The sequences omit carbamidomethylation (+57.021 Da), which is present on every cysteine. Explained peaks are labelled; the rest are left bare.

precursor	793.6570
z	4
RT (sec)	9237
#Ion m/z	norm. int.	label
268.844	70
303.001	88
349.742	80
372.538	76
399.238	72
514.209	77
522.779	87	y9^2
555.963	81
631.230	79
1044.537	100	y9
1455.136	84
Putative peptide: FPFNKRYMELFDIQLANPQLMLDATR 0.60
Neutral mass: 3170.599 Da

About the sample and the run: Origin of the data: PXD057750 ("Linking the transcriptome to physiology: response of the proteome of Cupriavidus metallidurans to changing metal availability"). Origin (species): Cupriavidus metallidurans CH34. The sample: medium: Tris-buffered mineral salt medium with sodium gluconate. For digestion, trypsin was used. The mass spectrometer used was Orbitrap Exploris 480, with HCD as the fragmentation method.